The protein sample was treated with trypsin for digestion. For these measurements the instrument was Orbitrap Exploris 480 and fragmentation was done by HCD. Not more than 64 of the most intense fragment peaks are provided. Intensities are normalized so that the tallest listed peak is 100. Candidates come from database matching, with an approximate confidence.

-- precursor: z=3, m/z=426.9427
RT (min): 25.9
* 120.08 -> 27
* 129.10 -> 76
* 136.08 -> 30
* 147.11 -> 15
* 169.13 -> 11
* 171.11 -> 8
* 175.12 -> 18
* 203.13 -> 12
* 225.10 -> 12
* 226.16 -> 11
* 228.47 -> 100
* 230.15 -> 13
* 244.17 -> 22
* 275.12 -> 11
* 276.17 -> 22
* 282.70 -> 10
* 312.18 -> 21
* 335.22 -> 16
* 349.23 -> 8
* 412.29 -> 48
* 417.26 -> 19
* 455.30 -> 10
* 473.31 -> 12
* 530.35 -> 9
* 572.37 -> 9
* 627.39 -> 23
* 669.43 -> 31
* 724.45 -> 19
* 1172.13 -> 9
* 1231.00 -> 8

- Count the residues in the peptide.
  12 residues long.

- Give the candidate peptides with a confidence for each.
  1. KAVLPTPVTKPK	0.99

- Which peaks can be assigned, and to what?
  m/z 129.10: y1-H2O
m/z 147.11: y1
m/z 226.16: y2-H2O
m/z 244.17: y2
m/z 335.22: y6²⁺
m/z 412.29: b4
m/z 455.30: y4-H2O
m/z 473.31: y4
m/z 572.37: y5
m/z 669.43: y6

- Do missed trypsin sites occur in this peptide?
  It contains 1, located after K1.

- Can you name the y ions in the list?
  y1, y2, y4, y5 and y6.

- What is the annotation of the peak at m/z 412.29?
  What appears at m/z 412.29 is b4, namely the first 4 residues (KAVL), charge 1+.

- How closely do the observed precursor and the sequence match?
  m/z (calc) = 426.9430; error = -0.7 ppm.